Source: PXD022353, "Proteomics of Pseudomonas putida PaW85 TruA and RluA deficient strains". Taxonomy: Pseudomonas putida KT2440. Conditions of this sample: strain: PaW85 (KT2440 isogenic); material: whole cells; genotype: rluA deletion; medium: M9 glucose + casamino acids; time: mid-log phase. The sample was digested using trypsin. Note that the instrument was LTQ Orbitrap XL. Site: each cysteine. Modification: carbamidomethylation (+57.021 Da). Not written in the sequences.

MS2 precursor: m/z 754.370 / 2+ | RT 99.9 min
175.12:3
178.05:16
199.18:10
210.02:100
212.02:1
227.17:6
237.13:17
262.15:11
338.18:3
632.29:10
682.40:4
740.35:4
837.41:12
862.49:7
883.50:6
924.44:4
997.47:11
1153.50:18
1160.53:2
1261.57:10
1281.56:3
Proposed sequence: ILQGGDSPSLYDSR
Conf.: confident, 99%
Modified residues: none | Chemical formula: C64H102N18O24 | Bond coverage: 7 of 13 | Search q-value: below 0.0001 | Order not fixed by the main ion series: G4-D6, S9-D12
Annotated peaks:
175.12 → y_1+
199.18 → a_2+
227.17 → b_2+
262.15 → y_2+
740.35 → y_6+
837.41 → y_7+
924.44 → y_8+
1153.50 → y_11+
1281.56 → y_12+